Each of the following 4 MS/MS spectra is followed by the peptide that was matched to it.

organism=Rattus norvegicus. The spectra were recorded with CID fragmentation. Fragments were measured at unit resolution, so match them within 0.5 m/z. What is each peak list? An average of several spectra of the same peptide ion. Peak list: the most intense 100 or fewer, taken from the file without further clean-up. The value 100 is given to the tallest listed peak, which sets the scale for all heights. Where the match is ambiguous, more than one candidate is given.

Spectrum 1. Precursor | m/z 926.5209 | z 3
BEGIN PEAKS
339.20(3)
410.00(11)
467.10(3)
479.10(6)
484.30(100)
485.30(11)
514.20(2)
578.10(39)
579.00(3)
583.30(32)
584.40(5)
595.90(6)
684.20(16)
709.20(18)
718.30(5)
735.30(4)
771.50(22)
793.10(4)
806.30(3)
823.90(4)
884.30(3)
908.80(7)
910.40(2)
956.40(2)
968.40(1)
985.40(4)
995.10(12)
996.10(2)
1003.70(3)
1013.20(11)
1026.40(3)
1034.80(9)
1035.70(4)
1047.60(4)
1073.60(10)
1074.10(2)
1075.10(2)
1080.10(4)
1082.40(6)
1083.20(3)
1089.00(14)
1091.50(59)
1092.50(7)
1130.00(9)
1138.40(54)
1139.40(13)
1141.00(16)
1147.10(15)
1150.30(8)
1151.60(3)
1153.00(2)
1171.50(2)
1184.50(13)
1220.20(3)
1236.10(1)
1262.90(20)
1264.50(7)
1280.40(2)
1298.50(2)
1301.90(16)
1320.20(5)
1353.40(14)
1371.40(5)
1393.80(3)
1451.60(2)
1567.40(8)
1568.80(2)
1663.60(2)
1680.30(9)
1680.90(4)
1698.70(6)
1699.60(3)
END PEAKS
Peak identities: 484.30 (y4); 583.30 (y5 +V); 684.20 (y6 +T); 771.50 (y7 +S); 884.30 (y8 +L); 985.40 (y9 +T); 1034.80 (y19^2+); 1091.50 (y20^2+ +L); 1141.00 (y21^2+ +V); 1184.50 (y22^2+ +S); 1220.20 (y23^2+ +A); 339.20 (b3 +Q[Gln->pyro-Glu]NI); 410.00 (b4 +A); 709.20 (b7 +SVL); 1150.30 (b11); 1451.60 (b14 +LGM); 1047.60 (b20^2+); 1301.90 (b25^2+); 467.10 (y4-NH3); 479.10 (b5-H2O); 578.10 (b6-H2O); 806.30 (b8-H2O); 995.10 (b19-H2O^2+); 1089.00 (b21-H2O^2+); 1138.40 (b22-H2O^2+); 485.30 (y4 isotope); 579.00 (b6-H2O isotope); 584.40 (y5 isotope)
Putative peptide: Q[Gln->pyro-Glu]NIASVLDVNLLGMIEVTLSTVPLVR (0.99)

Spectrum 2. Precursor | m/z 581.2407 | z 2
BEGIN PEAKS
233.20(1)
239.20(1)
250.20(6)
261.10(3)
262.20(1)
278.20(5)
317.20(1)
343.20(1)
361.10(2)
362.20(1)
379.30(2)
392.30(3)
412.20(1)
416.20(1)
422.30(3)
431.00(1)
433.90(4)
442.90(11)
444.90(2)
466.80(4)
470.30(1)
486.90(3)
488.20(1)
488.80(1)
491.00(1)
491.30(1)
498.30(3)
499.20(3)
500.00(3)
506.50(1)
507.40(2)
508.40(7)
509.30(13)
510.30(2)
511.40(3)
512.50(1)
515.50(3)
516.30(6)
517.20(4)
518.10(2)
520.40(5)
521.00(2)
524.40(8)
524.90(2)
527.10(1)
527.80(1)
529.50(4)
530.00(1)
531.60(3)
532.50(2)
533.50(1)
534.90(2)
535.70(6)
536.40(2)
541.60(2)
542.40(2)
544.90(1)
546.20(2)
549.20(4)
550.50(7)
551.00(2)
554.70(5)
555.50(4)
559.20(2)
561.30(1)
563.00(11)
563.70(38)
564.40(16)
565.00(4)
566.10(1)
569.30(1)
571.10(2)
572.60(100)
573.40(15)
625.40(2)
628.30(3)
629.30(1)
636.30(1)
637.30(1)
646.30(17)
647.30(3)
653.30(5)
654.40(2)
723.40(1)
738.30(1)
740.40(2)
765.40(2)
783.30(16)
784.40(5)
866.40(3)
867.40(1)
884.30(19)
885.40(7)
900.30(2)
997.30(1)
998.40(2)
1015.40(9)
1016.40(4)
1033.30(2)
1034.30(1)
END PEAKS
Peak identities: 422.30 (y3 +C[Carbamidomethyl]DK); 509.30 (y4 +S); 646.30 (y5 +H); 783.30 (y6 +H); 884.30 (y7 +T); 442.90 (y7^2+); 278.20 (b2 +NY); 379.30 (b3 +T); 516.30 (b4 +H); 653.30 (b5 +H); 740.40 (b6 +S); 1015.40 (b8 +C[Carbamidomethyl]D); 628.30 (y5-H2O); 765.40 (y6-H2O); 866.40 (y7-H2O); 261.10 (b2-NH3); 498.30 (b4-H2O); 499.20 (b4-NH3); 998.40 (b8-NH3); 250.20 (a2); 572.60 (precursor-H2O^2+); 510.30 (y4 isotope); 647.30 (y5 isotope); 654.40 (b5 isotope); 784.40 (y6 isotope); 885.40 (y7 isotope); 1016.40 (b8 isotope)
Putative peptide: NYTHHSC[Carbamidomethyl]DK (0.99)

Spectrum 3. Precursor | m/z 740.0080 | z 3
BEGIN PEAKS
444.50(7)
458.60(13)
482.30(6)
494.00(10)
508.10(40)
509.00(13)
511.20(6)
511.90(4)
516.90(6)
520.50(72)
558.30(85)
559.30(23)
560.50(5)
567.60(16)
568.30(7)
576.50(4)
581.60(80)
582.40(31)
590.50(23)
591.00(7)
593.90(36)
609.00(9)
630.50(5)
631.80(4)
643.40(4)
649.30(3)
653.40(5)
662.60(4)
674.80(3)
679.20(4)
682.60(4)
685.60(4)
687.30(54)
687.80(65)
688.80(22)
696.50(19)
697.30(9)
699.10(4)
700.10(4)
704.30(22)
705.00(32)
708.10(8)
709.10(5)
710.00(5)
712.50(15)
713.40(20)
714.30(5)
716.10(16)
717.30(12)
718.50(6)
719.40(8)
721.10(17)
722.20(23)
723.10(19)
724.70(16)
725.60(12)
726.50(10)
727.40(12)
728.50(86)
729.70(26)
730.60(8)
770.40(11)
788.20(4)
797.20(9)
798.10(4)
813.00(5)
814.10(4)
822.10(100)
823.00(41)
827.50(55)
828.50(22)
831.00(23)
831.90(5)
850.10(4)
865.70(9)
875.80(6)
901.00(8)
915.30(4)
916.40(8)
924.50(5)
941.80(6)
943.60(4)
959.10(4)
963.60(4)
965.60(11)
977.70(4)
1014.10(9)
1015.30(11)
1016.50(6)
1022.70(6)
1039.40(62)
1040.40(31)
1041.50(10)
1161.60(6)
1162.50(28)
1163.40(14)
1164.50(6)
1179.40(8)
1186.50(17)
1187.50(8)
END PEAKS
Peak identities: 558.30 (y5); 770.40 (y7 +PD); 827.50 (y8 +G); 1039.40 (y10 +PD); 520.50 (y10^2+); 1186.50 (y11 +F); 593.90 (y11^2+); 643.40 (y12^2+ +V); 797.20 (y15^2+ +LGH); 865.70 (y16^2+ +H); 901.00 (y17^2+ +A); 965.60 (y18^2+ +E); 1179.40 (b10); 590.50 (b10^2+); 696.50 (b12^2+ +PD); 724.70 (b13^2+ +G); 831.00 (b15^2+ +PD); 722.20 (b6-NH3); 916.40 (b8-NH3); 822.10 (b15-H2O^2+); 559.30 (y5 isotope); 828.50 (y8 isotope); 1040.40 (y10 isotope); 1187.50 (y11 isotope)
Putative peptide: QC[Carbamidomethyl]EAHLGHVFPDGPDPTGQR (0.99)

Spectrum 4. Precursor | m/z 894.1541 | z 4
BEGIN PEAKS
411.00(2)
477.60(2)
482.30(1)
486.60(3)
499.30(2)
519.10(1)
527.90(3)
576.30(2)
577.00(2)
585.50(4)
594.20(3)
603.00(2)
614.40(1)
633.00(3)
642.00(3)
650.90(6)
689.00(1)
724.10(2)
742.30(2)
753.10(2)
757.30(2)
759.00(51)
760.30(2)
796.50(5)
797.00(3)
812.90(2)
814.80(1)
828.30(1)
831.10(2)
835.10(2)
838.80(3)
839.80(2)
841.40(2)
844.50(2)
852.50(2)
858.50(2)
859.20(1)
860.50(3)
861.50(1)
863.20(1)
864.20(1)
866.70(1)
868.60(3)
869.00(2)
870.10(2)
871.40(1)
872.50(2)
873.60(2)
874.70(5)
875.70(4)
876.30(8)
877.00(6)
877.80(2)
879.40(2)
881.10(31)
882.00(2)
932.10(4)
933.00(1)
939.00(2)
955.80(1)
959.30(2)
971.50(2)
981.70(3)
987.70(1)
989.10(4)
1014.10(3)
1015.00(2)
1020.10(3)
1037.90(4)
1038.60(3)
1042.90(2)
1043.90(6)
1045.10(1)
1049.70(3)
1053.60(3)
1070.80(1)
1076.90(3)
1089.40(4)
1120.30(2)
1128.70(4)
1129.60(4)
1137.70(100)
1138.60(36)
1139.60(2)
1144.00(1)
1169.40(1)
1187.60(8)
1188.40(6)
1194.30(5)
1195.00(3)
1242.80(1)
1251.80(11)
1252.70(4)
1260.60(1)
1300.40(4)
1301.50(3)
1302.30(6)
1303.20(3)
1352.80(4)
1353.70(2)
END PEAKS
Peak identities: 932.10 (y17^2+); 989.10 (y18^2+ +N); 1053.60 (y19^2+ +E); 1137.70 (y21^2+ +PA); 759.00 (y21^3+); 1251.80 (y23^2+ +DL); 1302.30 (y24^2+ +T); 1352.80 (y25^2+ +T); 742.30 (b7); 1187.60 (b11); 1188.40 (b11 isotope)
Putative peptide: QAEVADQQTTDLPAENGETENQSPASEEEKEAK (0.99)